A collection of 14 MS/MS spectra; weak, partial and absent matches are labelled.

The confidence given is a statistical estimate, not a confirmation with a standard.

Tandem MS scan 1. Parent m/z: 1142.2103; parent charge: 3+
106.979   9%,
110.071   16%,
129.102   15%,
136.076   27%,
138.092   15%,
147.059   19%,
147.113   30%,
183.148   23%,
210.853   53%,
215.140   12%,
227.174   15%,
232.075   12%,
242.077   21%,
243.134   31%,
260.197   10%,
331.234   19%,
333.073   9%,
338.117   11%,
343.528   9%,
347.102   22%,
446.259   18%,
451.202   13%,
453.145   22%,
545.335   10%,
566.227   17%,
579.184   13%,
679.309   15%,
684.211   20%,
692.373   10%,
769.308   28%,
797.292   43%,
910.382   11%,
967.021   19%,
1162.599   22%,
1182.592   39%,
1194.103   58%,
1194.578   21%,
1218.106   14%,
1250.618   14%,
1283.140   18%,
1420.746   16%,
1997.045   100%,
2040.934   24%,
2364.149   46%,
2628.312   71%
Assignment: GC[+71.0371]DC[+71.0371]YIIQSTSDPVNEHIM[+15.9949]ELLIM[+15.9949]VDALK
ID confidence: 90%
Taxon: Bacillus subtilis
Ions assigned:
mz,ion
110.071,imm H
129.102,y1-H2O
136.076,imm Y
147.113,y1
215.140,internal EL-CO
227.174,internal II
232.075,b2
243.134,internal EL
260.197,y2
331.234,y3
338.117,internal C[+71.0371]Y
347.102,b3
446.259,y4
451.202,internal C[+71.0371]YI
453.145,internal DC[+71.0371]Y
545.335,y5
566.227,internal DC[+71.0371]YI
684.211,b5
692.373,y6
797.292,b6
910.382,b7
1194.103,y21 2+
1997.045,y17
2628.312,y23

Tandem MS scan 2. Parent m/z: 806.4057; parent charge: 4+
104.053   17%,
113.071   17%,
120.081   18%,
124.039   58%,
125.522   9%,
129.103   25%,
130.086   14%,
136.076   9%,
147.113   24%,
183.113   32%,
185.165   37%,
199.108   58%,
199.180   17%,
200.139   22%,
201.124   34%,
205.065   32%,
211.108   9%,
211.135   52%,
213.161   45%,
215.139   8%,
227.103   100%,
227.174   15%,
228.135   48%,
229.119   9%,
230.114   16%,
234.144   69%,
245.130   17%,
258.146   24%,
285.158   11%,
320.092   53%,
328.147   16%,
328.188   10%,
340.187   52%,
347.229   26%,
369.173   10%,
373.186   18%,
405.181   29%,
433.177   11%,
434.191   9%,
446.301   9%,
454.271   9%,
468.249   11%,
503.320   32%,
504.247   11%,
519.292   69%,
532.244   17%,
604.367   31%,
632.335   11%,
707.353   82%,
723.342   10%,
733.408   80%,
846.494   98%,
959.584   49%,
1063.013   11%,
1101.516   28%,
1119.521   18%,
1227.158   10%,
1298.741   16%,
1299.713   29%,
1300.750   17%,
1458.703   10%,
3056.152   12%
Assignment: GM[Oxidation]DIVIVTTANTDEEARELLTQVGMPFQK
ID confidence: 90%
Chemical formula: C138H228N36O48S2
Precursor mass error: -0.3 ppm
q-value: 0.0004
Taxon: Bacillus subtilis
Residues the ladder does not order: G1-M2, I6-V23, G24-M25, P26-Q28
Ions assigned:
mz,ion
104.053,imm M
120.081,imm F
129.103,y1-H2O
130.086,y1-NH3
147.113,y1
205.065,b2
258.146,y2-NH3
285.158,internal QVG
320.092,b3
328.188,internal DIV
373.186,internal PFQ
405.181,a4
433.177,b4
468.249,b5-CH4SO
504.247,a5
519.292,y4
532.244,b5
707.353,y6

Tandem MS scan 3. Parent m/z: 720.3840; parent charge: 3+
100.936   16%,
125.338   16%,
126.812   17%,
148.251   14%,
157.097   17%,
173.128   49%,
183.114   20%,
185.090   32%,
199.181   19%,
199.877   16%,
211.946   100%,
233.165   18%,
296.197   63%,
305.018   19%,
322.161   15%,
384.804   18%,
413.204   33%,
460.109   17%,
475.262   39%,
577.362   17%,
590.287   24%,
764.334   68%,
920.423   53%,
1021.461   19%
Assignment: VTIISVIPSIDTGVC[+71.0371]DAQTR
ID confidence: 90%
Taxon: Bacillus subtilis
Ions assigned:
mz,ion
157.097,internal GV
173.128,a2
183.114,b2-H2O
185.090,internal PS
296.197,b3-H2O
413.204,internal PSID
475.262,y4
590.287,y5
764.334,y6
920.423,y8
1021.461,y9

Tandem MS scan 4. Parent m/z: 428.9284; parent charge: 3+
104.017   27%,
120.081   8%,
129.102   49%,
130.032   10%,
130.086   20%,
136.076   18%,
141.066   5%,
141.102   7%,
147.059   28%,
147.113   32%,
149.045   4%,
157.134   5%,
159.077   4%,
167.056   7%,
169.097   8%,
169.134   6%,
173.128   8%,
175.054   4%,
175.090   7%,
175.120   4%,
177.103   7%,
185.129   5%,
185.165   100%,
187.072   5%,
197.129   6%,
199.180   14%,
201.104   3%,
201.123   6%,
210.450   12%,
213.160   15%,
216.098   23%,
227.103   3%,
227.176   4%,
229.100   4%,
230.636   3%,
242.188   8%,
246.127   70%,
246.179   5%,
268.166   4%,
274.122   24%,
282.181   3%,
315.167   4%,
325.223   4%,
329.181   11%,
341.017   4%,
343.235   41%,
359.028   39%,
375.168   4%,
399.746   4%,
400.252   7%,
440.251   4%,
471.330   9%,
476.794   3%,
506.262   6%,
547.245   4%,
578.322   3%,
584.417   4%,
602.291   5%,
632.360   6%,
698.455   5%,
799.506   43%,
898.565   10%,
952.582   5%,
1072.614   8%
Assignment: LVC[+71.0371]VTNLKPVK
ID confidence: 90%
Taxon: Bacillus subtilis
Ions assigned:
mz,ion
129.102,y1-H2O
130.086,y1-NH3
147.113,y1
185.165,a2
213.160,b2
246.179,y2
315.167,internal VTN
325.223,y3-H2O
329.181,internal TNL
343.235,y3
375.168,internal C[+71.0371]VT
400.252,y7 2+
471.330,y4
584.417,y5
698.455,y6
799.506,y7
898.565,y8
1072.614,y9

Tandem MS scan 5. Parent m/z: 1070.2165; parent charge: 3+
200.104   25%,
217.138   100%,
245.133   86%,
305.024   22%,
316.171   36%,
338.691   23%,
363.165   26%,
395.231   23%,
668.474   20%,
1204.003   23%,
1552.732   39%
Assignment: MIAQYAIGGQEGLLVLGTDHAAEAVTGFFTK
ID confidence: 60%
Close rivals: something else, probability 40%
Ions assigned:
mz,ion
200.104,internal AQ
217.138,a2
245.133,b2
316.171,b3
363.165,internal AQY
395.231,y3

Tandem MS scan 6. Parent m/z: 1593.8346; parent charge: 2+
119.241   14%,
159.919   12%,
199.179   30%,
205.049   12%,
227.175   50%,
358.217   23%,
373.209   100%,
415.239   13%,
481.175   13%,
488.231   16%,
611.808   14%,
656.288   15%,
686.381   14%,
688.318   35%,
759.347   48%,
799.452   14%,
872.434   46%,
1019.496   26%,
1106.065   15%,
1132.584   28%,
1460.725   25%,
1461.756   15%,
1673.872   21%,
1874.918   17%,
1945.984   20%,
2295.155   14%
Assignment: IIMLGSAIDDNVANSIVSQLLFLAAEDPEK
ID confidence: 90%
Chemical formula: C141H232N34O47S
Precursor mass error: +0.5 ppm
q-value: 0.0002
Taxon: Bacillus subtilis
Residues the ladder does not order: L4-A7, I8-L20, A25-E26, P28-K30
Ions assigned:
mz,ion
199.179,a2
227.175,b2
358.217,b3
373.209,y3
415.239,internal IMLG
488.231,y4
686.381,b7
688.318,y6
759.347,y7
872.434,y8
1019.496,y9
1132.584,y10

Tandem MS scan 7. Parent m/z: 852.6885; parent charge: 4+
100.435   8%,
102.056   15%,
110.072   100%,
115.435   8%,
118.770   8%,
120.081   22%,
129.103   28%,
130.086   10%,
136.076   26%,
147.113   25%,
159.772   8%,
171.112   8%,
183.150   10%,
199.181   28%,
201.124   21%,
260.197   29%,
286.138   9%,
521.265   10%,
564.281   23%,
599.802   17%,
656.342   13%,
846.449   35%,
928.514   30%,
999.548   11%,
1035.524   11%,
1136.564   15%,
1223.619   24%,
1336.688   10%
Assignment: DRFVLSAGHGSALLYSM[Oxidation]LHLSGFDLSIEDLK
ID confidence: 90%
Chemical formula: C153H239N39O47S
Precursor mass error: +0.5 ppm
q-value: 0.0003
Taxon: Bacillus subtilis
Residues the ladder does not order: D1-G8, H9-S11, L14-H19, G22-D29
Ions assigned:
mz,ion
102.056,imm E
110.072,imm H
120.081,imm F
129.103,y1-H2O
130.086,y1-NH3
136.076,imm Y
147.113,y1
201.124,internal LS
260.197,y2
564.281,b11 2+
599.802,b12 2+
656.342,b13 2+
846.449,b8
1136.564,y10
1223.619,y11
1336.688,y12

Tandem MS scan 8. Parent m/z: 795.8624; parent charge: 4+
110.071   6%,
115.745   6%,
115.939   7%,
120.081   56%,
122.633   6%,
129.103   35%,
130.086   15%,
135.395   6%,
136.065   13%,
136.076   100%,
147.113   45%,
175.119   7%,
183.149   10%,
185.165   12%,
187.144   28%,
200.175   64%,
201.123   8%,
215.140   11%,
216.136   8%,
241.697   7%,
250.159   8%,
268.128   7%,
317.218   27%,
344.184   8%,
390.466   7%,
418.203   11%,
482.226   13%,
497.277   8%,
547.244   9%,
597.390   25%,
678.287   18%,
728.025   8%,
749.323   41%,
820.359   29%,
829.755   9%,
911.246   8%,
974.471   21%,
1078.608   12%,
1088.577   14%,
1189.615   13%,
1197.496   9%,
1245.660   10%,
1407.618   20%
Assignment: IGC[+71.0371]M[+15.9949]IAATTTYPM[+15.9949]TSKPEDVFAAMENER
ID confidence: 90%
Taxon: Bacillus subtilis
Ions assigned:
mz,ion
120.081,imm F
136.076,imm Y
175.119,y1
418.203,y3
547.244,y4
678.287,y5
749.323,y6
820.359,y7
1407.618,y12

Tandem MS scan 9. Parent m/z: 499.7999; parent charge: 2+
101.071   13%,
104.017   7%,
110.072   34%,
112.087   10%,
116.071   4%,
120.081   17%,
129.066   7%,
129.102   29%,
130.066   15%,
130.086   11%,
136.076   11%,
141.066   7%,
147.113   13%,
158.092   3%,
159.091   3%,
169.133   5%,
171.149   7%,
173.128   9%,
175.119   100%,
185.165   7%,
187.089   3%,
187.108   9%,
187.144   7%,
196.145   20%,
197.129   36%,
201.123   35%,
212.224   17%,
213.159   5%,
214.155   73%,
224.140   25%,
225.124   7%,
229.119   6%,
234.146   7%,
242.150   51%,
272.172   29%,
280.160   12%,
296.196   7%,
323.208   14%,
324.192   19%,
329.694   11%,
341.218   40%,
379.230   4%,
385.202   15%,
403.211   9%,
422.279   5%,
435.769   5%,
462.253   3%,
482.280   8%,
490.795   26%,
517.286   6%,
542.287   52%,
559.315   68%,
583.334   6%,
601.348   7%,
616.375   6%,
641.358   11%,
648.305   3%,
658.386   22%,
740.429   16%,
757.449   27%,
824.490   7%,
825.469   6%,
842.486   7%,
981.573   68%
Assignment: QLVVPMRR
ID confidence: 99%
Chemical formula: C43H79N15O10S
Precursor mass error: -0.3 ppm
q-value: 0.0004
Taxon: Bacillus subtilis
Residues the ladder does not order: M6-R7
Ions assigned:
mz,ion
101.071,a1
112.087,imm R-NH3
158.092,y1-NH3
169.133,internal VP-CO
175.119,y1
185.165,internal LV-CO
197.129,internal VP
213.159,internal LV
214.155,a2
224.140,b2-H2O
225.124,b2-NH3
242.150,b2
280.160,y4 2+
296.196,internal VVP
323.208,b3-H2O
324.192,b3-NH3
329.694,y5 2+
341.218,b3
379.230,y6 2+
385.202,internal PMR
422.279,b4-H2O
435.769,y7 2+
462.253,y3
490.795,prec-H2O 2+
542.287,y4-NH3
559.315,y4
641.358,y5-NH3
658.386,y5
740.429,y6-NH3
757.449,y6
824.490,b7

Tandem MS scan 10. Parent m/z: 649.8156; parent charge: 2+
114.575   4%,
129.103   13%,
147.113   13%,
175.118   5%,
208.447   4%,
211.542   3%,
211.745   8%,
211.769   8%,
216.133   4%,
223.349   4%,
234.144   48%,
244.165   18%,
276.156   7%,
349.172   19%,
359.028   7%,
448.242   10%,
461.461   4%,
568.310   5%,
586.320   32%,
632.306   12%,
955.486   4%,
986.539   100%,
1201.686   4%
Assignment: none found

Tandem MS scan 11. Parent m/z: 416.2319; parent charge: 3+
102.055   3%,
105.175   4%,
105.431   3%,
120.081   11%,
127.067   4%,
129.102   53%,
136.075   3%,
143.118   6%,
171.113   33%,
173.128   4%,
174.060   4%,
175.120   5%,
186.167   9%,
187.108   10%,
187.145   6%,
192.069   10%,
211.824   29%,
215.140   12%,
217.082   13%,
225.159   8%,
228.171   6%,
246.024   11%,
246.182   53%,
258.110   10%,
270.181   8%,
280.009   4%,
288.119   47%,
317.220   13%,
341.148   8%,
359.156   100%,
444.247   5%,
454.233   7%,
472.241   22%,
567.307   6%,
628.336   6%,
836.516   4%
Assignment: no confident match

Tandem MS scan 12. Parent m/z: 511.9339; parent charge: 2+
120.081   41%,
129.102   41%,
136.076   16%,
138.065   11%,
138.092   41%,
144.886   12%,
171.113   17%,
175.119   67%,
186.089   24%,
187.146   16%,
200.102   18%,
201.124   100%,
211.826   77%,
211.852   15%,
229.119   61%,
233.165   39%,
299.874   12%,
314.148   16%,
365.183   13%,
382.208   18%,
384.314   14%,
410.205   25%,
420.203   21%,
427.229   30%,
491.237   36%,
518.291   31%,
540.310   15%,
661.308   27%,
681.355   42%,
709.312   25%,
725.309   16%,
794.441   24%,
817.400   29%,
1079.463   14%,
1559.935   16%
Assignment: unassigned

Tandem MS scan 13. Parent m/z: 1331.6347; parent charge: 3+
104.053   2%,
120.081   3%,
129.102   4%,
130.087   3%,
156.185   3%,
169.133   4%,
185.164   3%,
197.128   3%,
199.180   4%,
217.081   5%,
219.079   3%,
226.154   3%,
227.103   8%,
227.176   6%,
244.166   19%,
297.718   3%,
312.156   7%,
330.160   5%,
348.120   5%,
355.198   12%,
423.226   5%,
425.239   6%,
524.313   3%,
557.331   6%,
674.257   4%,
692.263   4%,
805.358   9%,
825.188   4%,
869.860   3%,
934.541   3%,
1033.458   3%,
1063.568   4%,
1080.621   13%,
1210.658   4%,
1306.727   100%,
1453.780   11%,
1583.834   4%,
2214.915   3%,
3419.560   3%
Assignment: no confident match

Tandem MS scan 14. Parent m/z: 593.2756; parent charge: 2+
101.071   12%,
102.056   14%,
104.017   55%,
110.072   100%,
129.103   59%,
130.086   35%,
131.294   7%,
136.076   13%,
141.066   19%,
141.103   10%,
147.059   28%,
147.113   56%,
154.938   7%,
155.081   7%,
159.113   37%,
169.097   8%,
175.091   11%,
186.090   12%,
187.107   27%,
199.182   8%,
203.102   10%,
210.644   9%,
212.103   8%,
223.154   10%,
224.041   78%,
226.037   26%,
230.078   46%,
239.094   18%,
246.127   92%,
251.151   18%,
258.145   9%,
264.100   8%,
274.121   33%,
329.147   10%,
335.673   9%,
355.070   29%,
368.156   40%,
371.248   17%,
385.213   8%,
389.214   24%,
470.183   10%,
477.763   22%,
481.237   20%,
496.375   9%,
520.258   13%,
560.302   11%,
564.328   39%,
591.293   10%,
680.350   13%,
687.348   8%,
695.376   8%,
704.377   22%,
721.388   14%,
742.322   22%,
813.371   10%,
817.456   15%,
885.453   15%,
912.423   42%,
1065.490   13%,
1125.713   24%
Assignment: C[+71.0371]VVAYEESSK
ID confidence: 50%
Close rivals: something else, probability 50%
Ions assigned:
mz,ion
102.056,imm E
129.103,y1-H2O
130.086,y1-NH3
136.076,imm Y
147.059,a1
147.113,y1
246.127,a2
274.121,b2
742.322,y6
813.371,y7
912.423,y8

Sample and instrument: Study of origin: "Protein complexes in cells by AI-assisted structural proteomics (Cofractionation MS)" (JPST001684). Sample organism: Bacillus subtilis subsp. subtilis str. 168. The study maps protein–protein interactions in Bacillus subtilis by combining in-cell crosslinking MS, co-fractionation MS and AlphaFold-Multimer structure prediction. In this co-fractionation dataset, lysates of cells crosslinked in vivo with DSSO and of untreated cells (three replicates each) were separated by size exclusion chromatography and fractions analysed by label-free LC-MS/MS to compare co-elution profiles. Proteins were digested with trypsin. The instrument used was Q Exactive.